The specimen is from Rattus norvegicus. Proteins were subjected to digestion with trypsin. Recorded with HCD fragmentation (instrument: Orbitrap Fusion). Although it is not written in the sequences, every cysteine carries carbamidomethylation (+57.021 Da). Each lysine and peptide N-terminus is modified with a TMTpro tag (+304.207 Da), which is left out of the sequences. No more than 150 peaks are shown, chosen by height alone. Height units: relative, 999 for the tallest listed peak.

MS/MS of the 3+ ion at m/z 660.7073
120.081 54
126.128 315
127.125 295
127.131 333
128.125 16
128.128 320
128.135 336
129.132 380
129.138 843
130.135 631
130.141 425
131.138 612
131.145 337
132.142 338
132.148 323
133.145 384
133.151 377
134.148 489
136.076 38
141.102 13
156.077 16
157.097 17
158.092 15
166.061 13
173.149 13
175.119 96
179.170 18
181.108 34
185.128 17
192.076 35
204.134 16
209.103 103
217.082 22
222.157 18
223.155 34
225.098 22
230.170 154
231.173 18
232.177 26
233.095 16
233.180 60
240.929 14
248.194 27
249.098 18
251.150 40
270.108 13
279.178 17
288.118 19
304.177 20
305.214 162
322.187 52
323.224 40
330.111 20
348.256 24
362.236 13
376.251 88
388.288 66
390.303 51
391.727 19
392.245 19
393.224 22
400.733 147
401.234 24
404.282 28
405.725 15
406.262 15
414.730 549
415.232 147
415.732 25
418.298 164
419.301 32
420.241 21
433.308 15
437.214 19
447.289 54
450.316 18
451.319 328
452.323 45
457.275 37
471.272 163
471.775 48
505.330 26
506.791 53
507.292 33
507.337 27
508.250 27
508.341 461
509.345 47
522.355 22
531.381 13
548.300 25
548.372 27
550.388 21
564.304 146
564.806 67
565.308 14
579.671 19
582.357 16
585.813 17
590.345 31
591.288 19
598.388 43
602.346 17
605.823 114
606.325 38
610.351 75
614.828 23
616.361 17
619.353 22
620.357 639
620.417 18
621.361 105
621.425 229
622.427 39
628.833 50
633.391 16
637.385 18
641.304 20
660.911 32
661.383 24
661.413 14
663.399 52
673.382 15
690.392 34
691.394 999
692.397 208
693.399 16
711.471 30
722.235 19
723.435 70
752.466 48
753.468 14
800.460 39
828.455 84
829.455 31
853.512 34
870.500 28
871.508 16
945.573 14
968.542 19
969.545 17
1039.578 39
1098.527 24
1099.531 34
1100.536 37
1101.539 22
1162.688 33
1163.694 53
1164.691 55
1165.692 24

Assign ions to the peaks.
y1 +K (451.319), y2 +G (508.341), y3 +I (621.425), y4 +M (752.466), y5 +T (853.512), y6 +D (968.542), y7 +A (1039.578), b1 +I (418.298), b2 +S (505.330), b3 +D (620.357), b4 +A (691.394), b5 +H (828.455), b5++ (414.730), b6++ +L (471.272), b7++ +A (506.791), b8++ +D (564.304), b9++ +T (614.828), y1-H2O (433.308), b3-H2O (602.346), b4-H2O (673.382), b5-H2O++ (405.725), b9-H2O++ (605.823), a1 (390.303), a4 (663.399), a5 (800.460), AH-CO internal (181.108), LA internal (185.128), AH internal (209.103), DT internal (217.082), HL-CO internal (223.155), TM internal (233.095), HL internal (251.150), ADT-H2O internal (270.108), ADT internal (288.118), AHL internal (322.187), AHLA internal (393.224), DAHL internal (437.214), intact tag (305.214), reporter ion (126.128), reporter ion (127.125), reporter ion (127.131), reporter ion (128.125), reporter ion (128.128), reporter ion (128.135), reporter ion (129.132), reporter ion (129.138), reporter ion (130.135), reporter ion (130.141), reporter ion (131.138), reporter ion (131.145), reporter ion (132.142), reporter ion (132.148), reporter ion (133.145), reporter ion (133.151), reporter ion (134.148), b5++ isotope (415.232), b5++ 2nd isotope (415.732), b1 isotope (419.301), y1 isotope (452.323), b6++ isotope (471.775), b7++ isotope (507.292), y2 isotope (509.345), b8++ isotope (564.806), b8++ 2nd isotope (565.308), b9-H2O++ isotope (606.325), b3 isotope (621.361), y3 isotope (622.427), b4 isotope (692.397), b4 2nd isotope (693.399), y4 isotope (753.468), b5 isotope (829.455), y6 isotope (969.545)

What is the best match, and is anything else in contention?
1. ISDAHLADTMIGK (confident, 99%)

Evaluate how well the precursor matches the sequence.
By calculation the m/z is 660.7075, which means an error of -0.3 ppm.

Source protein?
Spindlin-1 (Spin1, Q4V8J7), residues 123 to 135 (other genes whose proteins hold it: 2).